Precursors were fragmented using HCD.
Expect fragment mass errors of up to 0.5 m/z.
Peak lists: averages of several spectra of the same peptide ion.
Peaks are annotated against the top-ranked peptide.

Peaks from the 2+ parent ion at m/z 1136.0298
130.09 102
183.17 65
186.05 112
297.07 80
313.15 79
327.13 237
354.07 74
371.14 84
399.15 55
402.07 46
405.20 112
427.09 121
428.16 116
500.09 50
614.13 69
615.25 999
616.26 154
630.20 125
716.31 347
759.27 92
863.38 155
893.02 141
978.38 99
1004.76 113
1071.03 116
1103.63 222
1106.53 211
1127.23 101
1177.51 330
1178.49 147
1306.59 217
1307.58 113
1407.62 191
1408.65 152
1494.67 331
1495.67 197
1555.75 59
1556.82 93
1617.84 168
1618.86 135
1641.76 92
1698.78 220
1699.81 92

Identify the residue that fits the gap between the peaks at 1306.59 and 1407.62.
A residue mass of 101.05, that of threonine (T), matches the observed gap of 101.03.

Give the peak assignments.
  405.20 y3 +ETR
  615.25 y5 +PL
  716.31 y6 +T
  863.38 y7 +F
  1106.53 y9 +EN
  1177.51 y10 +A
  1306.59 y11 +E
  1407.62 y12 +T
  1494.67 y13 +S
  1641.76 y14 +F
  1698.78 y15 +G
  978.38 y17 2+ +QQ
  630.20 b7
  1555.75 b15
  500.09 y4-H2O
  186.05 b2-NH3
  427.09 b5-H2O
  759.27 b8-H2O
  1127.23 prec-H2O 2+
  616.26 y5 M+1
  1178.49 y10 M+1
  1307.58 y11 M+1
  1495.67 y13 M+1
  1699.81 y15 M+1

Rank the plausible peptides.
TTGGQQGFSTEAENFTPLETR (confident)